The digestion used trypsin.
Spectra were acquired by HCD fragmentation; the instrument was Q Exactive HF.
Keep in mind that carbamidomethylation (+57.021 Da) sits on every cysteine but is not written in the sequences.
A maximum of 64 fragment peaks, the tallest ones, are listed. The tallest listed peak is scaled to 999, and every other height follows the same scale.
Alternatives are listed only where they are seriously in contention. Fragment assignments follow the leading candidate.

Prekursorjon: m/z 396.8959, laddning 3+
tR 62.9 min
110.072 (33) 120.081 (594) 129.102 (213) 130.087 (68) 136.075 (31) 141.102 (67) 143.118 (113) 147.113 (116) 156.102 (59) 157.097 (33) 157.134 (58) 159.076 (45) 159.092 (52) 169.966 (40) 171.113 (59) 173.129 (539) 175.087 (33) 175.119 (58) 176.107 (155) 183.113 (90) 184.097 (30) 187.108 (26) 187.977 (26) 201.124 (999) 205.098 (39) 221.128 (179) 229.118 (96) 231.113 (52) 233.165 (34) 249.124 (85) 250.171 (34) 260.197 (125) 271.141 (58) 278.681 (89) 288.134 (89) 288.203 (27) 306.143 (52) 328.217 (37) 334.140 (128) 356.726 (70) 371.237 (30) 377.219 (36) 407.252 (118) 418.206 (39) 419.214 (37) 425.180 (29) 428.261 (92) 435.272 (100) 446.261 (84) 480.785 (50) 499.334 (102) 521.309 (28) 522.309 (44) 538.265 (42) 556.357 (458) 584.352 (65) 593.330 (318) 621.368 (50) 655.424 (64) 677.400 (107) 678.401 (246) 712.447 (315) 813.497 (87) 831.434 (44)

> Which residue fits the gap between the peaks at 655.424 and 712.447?
The difference is 57.023, which corresponds to glycine (G), residue mass 57.021.

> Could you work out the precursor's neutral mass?
1187.666 Da, which is the difference m/z − 1.00728 multiplied by 3.

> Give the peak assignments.
y1 at 147.113 | y4 at 499.334 | y4++ at 250.171 | y5 at 556.357 | y5++ at 278.681 | y6 at 655.424 | y6++ at 328.217 | y7 at 712.447 | y7++ at 356.726 | y8 at 813.497 | y8++ at 407.252 | y9++ at 480.785 | b2 at 229.118 | y1-H2O at 129.102 | y1-NH3 at 130.087 | a2 at 201.124 | internal-GV at 157.097 | internal-TG at 159.076 | internal-FT-CO at 221.128 | internal-FT-H2O at 231.113 | internal-FT at 249.124 | internal-FTG-H2O at 288.134 | internal-FTG at 306.143 | imm F at 120.081

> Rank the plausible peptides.
1. DLFTGVGPVRK [confident, 99%]